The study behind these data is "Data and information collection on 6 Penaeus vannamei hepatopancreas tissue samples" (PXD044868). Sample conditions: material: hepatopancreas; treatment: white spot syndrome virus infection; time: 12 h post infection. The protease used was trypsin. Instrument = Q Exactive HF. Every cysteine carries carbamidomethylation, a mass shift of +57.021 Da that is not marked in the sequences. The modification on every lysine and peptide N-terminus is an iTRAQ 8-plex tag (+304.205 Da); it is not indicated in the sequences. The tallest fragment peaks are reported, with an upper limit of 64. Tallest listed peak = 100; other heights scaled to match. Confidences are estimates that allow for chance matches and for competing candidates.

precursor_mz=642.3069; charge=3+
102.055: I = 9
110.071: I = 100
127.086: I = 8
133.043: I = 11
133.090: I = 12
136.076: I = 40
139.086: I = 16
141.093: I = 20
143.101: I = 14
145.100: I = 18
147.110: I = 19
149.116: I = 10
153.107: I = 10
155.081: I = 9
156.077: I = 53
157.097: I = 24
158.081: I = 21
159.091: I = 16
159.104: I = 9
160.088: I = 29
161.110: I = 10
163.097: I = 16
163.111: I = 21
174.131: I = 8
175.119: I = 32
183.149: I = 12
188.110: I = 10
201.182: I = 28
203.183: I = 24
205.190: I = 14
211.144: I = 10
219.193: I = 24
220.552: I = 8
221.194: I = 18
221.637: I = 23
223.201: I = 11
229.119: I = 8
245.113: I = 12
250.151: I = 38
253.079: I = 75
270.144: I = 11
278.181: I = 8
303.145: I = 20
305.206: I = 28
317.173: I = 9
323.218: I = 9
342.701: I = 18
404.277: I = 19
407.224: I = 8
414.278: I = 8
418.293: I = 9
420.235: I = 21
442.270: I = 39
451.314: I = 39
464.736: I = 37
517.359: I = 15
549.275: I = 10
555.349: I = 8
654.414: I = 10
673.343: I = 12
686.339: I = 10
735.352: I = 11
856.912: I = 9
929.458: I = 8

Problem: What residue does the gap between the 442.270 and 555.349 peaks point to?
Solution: It works out to 113.079, which fits leucine or isoleucine (L/I) (residue mass 113.084).

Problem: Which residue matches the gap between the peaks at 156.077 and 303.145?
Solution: The two peaks differ by 147.068; this matches phenylalanine (F), residue mass 147.068.

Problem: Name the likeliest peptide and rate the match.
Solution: HIEEDLYDGM[Oxidation]VFH
Posterior probability: 0.99

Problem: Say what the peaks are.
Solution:
Imm-E	102.055
Imm-H	110.071
Imm-Y	136.076
y1	156.077
b1^2+	221.637
b2^2+	278.181
y2	303.145
b3^2+	342.701
b4^2+	407.224
a1	414.278
b1	442.270
b5^2+	464.736
b2	555.349

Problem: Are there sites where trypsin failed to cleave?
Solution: Zero.